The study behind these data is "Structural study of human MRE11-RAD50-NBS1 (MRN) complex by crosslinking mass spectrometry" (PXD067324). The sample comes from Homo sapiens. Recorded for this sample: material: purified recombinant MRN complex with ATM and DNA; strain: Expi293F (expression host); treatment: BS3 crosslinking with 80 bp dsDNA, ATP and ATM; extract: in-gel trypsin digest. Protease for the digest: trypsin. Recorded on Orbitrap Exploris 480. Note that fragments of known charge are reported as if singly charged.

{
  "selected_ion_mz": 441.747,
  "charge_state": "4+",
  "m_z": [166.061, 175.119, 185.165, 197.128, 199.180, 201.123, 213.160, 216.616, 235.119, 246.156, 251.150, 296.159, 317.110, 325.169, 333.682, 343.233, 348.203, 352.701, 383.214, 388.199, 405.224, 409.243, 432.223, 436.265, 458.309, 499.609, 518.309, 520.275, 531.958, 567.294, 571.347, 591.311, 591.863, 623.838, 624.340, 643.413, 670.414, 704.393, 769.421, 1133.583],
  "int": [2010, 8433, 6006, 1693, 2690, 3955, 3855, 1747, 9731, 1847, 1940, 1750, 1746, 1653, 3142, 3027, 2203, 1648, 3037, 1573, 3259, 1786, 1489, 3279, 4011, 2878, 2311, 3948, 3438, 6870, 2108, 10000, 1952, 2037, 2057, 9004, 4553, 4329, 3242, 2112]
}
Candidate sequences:
1. LPH[+57.0215]IIGGSDLIAHHAR - 50%
2. [+57.0215]-LPHIIGGSDLIAHHAR - 40%
The doubt is over which residue is modified.
Protein's organism: Homo sapiens | Neutral mass: 1762.959 Da
Assignments (top candidate): y5 591.311 | y1 175.119 | y11++ 567.294 | y6 704.393 | y4 520.275 | b3 405.224 | y3 383.214 | b4 518.309 | y11 1133.583 | y12++ isotope 624.340 | y12++ 623.838 | y2 246.156 | y7++ 409.243 | y5++ 296.159 | internal-GGSD 317.110 | y6++ 352.701